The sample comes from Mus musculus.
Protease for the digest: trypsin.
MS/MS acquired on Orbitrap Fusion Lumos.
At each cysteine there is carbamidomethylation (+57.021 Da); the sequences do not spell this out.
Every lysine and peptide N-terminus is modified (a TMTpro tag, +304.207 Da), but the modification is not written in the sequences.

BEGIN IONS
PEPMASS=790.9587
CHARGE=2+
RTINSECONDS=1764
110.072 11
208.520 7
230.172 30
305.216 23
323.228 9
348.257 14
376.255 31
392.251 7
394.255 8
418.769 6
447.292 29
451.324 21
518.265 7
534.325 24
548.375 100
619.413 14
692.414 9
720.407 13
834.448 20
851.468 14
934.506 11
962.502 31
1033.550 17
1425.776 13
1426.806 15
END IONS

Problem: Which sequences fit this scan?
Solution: AASWNQAPK
Conf.: confident, 99%

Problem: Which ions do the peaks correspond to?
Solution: 305.216 intact tag, 348.257 a1+, 376.255 b1+, 447.292 b2+, 451.324 y1+, 534.325 b3+, 548.375 y2+, 619.413 y3+, 692.414 a4+, 720.407 b4+, 834.448 b5+, 962.502 b6+, 1033.550 b7+

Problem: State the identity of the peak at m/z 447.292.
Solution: m/z 447.292 = b2+; the first 2 residues (AA), charge 1+.

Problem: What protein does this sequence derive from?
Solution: Synaptotagmin-13 (Syt13, Q9EQT6), residues 153 to 161.